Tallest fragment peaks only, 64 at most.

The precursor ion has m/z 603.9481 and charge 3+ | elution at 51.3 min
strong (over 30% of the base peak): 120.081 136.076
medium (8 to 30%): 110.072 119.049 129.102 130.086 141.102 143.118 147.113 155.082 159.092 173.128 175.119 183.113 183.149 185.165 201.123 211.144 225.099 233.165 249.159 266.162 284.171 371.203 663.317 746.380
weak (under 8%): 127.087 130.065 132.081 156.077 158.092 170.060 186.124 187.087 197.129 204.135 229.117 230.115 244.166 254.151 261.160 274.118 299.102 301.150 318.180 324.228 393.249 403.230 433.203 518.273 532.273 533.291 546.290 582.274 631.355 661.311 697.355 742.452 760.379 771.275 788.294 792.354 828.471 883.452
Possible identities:
#1 [Carbamidomethyl]-KDDEENYLDLFSHK, 0.50
#2 K[Carbamidomethyl]DDEENYLDLFSHK, 0.15
#3 KD[Carbamidomethyl]DEENYLDLFSHK, 0.05
The doubt is over which residue is modified.
Measured neutral mass: 1808.822 Da
Peaks accounted for (first sequence): 110.072 = imm H; 120.081 = imm F; 129.102 = y1-H2O; 130.086 = y1-NH3; 136.076 = imm Y; 147.113 = y1; 186.124 = b1; 266.162 = y2-H2O; 284.171 = y2; 301.150 = b2; 371.203 = y3; 518.273 = y4; 631.355 = y5; 746.380 = y6; 771.275 = b6-NH3

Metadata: Sample organism: Homo sapiens. The sample: strain: HEK293T; material: cells; treatment: RAD52-FLAG bait; extract: anti-FLAG immunoprecipitation. Proteins were proteolysed with trypsin. Recorded with HCD fragmentation (instrument: Q Exactive).